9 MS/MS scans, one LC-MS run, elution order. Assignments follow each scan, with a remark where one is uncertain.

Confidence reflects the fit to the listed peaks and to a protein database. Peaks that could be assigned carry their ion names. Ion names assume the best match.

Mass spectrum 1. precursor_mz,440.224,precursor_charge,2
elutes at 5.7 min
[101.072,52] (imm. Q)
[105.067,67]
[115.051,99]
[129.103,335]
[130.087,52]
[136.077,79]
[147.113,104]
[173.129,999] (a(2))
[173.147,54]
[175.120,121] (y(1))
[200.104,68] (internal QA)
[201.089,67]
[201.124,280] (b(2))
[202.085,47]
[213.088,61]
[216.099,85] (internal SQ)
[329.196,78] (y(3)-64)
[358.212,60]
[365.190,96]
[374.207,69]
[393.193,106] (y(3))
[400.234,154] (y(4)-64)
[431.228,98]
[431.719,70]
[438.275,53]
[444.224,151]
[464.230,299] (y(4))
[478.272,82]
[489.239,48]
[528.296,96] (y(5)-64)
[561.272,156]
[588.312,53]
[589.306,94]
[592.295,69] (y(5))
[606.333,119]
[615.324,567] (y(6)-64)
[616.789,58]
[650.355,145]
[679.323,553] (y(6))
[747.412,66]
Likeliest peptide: SLSQAAM(+15.99)R [90%]
Residues whose order the peaks leave open: S1-L2, A6-M7

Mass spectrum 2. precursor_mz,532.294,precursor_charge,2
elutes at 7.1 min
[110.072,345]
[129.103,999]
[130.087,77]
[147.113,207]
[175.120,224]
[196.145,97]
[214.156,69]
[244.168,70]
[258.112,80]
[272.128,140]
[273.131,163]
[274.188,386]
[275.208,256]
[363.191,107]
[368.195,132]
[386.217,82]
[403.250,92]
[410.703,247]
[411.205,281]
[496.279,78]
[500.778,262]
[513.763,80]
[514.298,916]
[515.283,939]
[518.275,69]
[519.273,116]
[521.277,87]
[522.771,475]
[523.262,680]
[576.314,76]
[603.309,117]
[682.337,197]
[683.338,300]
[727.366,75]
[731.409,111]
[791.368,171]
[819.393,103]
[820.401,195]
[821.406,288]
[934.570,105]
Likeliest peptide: not identified

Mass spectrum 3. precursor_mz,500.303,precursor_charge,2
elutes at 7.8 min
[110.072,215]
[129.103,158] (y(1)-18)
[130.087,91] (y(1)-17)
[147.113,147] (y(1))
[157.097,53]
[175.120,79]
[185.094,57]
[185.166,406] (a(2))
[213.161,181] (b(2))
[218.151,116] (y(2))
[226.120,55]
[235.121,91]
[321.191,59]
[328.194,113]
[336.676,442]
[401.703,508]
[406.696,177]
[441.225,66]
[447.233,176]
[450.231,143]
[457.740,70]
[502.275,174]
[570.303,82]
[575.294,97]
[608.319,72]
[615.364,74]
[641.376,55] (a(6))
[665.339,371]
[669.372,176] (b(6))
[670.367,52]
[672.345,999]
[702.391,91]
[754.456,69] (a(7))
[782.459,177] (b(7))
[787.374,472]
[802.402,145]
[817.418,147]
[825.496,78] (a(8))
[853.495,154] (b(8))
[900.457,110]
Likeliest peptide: LVADNRLAK [60%]; else other [40%]
Likely also present: SPDSIGQAAR (2+), giving y(1) 175.120, b(2) 185.094, y(5) 502.275, y(6) 615.364, y(7) 702.391, y(8) 817.418

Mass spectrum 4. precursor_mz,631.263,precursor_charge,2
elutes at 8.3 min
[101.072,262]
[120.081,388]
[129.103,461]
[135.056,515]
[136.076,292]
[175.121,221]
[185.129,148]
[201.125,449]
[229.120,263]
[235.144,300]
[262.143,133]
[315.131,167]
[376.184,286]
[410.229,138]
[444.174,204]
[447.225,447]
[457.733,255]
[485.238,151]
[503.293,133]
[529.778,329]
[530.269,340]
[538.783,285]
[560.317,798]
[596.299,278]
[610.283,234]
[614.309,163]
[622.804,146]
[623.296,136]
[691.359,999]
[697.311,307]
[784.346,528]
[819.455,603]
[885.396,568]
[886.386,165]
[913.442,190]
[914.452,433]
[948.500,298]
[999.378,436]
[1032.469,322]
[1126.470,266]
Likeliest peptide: not identified
A peptide near this m/z would explain some peaks: EVFTSSSSSSSR (2+), giving y(1) 175.121, b(2) 229.120, b(3) 376.184, y(6) 610.283, y(7) 697.311, y(8) 784.346, y(9) 885.396

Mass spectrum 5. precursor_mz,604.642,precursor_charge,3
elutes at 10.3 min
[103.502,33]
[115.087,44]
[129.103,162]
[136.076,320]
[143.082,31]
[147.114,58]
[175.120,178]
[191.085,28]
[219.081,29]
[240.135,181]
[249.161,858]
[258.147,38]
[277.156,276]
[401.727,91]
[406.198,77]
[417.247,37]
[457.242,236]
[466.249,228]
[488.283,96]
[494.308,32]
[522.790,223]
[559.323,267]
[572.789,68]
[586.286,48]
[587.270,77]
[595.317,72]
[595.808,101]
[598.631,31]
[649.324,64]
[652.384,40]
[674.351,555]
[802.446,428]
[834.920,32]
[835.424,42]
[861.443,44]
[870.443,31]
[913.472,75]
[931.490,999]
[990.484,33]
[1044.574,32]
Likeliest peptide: not identified
A peptide near this m/z would explain some peaks: YIEKDAALER (2+), giving y(1) 175.120, b(2) 277.156, b(3) 406.198, y(3) 417.247, y(4) 488.283, y(5) 559.323, b(5) 649.324, y(6) 674.351, y(7) 802.446, y(8) 931.490, y(9) 1044.574

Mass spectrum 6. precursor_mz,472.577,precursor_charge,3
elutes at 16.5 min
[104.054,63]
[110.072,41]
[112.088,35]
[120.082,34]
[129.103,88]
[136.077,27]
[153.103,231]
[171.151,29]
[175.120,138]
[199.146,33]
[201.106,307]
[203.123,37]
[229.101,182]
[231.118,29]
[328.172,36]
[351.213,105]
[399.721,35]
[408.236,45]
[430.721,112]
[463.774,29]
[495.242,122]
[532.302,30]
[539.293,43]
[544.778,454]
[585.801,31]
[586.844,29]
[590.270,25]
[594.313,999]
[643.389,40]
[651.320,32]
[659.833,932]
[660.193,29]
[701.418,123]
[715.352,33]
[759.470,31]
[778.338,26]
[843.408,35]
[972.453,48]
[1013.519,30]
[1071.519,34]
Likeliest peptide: not identified

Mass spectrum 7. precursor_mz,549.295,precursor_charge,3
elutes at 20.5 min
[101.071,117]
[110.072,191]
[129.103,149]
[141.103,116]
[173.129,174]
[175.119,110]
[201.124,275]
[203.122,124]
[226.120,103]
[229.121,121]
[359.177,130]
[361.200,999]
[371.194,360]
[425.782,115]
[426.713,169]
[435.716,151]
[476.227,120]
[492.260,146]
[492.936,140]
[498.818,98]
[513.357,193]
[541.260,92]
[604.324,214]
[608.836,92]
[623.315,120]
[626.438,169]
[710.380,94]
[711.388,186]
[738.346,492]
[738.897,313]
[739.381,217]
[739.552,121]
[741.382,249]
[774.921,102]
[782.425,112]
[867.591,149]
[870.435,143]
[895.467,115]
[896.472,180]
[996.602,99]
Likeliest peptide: unknown

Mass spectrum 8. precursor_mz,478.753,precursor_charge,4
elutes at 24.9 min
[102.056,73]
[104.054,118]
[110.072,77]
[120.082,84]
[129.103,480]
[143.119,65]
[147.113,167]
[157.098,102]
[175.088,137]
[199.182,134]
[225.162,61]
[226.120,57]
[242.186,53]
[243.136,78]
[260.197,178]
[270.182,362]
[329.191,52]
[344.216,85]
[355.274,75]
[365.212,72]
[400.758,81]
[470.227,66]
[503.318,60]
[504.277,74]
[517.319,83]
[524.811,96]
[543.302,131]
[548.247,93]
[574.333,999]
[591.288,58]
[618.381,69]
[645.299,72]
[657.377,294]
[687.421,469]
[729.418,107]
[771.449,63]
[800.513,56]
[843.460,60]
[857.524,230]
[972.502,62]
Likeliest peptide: not identified

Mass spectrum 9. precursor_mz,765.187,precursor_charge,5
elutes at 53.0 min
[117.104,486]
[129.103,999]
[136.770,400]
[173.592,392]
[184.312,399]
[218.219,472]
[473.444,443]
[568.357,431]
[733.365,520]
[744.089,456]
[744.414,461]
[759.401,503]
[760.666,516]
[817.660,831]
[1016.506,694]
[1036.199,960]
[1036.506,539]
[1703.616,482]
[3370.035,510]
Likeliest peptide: unassigned

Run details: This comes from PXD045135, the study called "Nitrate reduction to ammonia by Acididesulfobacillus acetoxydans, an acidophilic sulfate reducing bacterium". This one is from Acididesulfobacillus acetoxydans. The sample: strain: DSM 29876; material: cells; medium: anoxic basal medium with glycerol and yeast extract; time: mid-exponential phase; treatment: sulfate as electron acceptor (20 mM sulfate). Proteins were digested with trypsin. Instrument: Orbitrap Exploris 480 (fragmentation by HCD).